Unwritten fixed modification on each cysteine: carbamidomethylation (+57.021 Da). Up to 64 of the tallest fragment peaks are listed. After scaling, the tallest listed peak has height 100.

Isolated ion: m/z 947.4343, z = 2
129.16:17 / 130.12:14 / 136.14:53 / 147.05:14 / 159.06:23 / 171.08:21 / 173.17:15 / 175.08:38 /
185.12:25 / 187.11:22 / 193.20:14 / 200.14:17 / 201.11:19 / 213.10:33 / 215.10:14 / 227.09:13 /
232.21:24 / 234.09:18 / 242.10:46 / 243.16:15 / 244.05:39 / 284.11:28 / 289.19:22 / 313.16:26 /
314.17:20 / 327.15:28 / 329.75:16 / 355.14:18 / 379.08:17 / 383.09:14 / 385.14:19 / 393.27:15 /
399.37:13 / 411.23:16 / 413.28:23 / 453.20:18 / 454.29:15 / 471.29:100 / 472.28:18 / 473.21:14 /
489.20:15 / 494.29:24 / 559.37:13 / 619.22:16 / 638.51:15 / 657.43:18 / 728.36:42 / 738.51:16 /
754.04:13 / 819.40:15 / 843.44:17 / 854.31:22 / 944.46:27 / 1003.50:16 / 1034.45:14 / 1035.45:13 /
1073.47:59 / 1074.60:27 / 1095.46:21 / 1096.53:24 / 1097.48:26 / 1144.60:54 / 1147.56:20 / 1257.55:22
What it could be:
- DAGYTELAETDAWPAAGR (0.99)
PTMs: none
Molecular formula: C82H120N22O30
Explained intensity: 42%
Backbone bonds with an ion: 12 of 17
Protein: Probable M18 family aminopeptidase 2 (apeB, I7FLC6)
Residues: 31-48
Protein's organism: Mycolicibacterium smegmatis
Neutral mass: 1892.854 Da
Identified fragments:
471.29	y5
1073.47	y10
1144.60	y11
136.14	Y immonium
728.36	y7
244.05	b3
175.08	y1
944.46	y9
1074.60	y10 13C
232.21	y2
1257.55	y12
187.11	b2
472.28	y5 13C
453.20	y5-H2O
657.43	y6
843.44	y8
379.08	a4
619.22	b6-H2O
215.10	y2-NH3

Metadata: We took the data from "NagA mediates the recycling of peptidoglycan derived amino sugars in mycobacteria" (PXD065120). The sample material stems from Mycolicibacterium smegmatis. The sample: material: whole cells; medium: Middlebrook 7H9; time: mid-exponential phase (OD600 0.8); genotype: nagA deletion mutant. Digestion enzyme: trypsin. MS instrument: Orbitrap Fusion. Fragment m/z values are accurate only to about 0.5.